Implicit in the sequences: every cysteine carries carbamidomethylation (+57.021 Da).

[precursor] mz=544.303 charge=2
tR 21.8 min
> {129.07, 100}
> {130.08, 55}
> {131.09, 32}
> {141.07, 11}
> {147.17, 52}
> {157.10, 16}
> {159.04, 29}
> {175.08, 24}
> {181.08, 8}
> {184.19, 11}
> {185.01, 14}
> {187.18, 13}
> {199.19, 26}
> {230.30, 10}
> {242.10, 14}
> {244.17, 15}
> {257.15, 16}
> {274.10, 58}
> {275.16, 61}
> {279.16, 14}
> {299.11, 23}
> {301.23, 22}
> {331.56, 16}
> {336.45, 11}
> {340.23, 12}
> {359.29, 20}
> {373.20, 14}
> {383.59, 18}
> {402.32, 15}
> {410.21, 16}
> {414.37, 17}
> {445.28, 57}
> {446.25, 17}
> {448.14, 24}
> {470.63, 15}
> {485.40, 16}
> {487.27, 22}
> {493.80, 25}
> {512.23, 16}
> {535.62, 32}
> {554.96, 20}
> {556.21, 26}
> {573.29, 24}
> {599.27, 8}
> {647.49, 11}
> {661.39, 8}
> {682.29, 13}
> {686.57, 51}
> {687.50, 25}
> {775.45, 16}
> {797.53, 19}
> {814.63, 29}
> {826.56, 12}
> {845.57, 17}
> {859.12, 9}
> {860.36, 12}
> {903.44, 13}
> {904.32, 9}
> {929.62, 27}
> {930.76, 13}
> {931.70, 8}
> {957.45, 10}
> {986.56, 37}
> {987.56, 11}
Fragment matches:
ion	m/z
y6	573.29
y7	686.57
y10	929.62
b2	159.04
b3	230.30
b4	301.23
b5	402.32
y2-H2O	199.19
b2-H2O	141.07
precursor-H2O^2	535.62
y10 iso1	930.76
Possible sequences: {"ASAATLTASPVV": "99%"}
PTMs: none | Chemical formula: C47H82N12O17 | Bonds covered: 5 of 11 | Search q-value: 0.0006 | Organism: Mycolicibacterium smegmatis | Residues the ladder does not order: A1-S2, T7-V12

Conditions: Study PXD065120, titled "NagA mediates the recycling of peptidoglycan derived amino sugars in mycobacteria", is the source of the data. The specimen is from Mycolicibacterium smegmatis. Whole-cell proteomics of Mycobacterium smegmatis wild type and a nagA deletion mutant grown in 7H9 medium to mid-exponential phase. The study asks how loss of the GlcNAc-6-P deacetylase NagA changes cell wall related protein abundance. Sample details: material: whole cells; medium: Middlebrook 7H9; time: mid-exponential phase (OD600 0.8); genotype: nagA deletion mutant. The proteins had been digested by trypsin. The peptides were measured on Orbitrap Fusion. Fragment tolerance: 0.5 m/z.